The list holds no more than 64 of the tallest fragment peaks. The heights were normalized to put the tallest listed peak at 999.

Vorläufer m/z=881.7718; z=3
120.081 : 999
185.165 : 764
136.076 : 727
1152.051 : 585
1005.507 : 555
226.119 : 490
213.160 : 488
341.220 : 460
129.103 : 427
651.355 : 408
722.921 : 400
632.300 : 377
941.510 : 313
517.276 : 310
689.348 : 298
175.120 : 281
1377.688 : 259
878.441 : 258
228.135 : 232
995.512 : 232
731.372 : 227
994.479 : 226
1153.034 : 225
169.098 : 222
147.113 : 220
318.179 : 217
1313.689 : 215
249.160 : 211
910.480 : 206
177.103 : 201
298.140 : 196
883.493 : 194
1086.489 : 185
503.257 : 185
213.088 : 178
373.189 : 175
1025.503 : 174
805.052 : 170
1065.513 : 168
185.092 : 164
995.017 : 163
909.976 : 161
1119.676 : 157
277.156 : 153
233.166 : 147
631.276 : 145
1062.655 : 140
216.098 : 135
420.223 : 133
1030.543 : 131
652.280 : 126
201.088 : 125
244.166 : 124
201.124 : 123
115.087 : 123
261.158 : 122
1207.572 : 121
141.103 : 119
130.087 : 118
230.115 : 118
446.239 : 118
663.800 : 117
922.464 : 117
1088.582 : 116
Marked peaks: [(120.081, "F immonium"), (175.120, "y1"), (420.223, "y4"), (503.257, "y9^2"), (689.348, "y12^2"), (941.510, "y9-64"), (1005.507, "y9"), (1088.582, "y10-64"), (1313.689, "y12-64"), (1377.688, "y12")]
Call: GHNGWVTQIATTPQFPDM[+15.9949]ILSASR
Probability: 25%
Observed mass: 2642.294 Da

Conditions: The sample under study is from Homo sapiens. The study looks for proteins that interact with STING under hypoxia in a breast cancer cell line, using anti-Flag immunoprecipitation of Flag-STING followed by gel separation and LC-MS/MS. It also maps phosphorylation of purified ADSL by IKKβ in an in vitro kinase assay. Sample conditions: strain: BT-549; material: cells; genotype: Flag-STING expression; treatment: anti-Flag immunoprecipitation. Digestion protease: trypsin. The fragmentation method was HCD, and the measurements were made on LTQ Orbitrap Elite.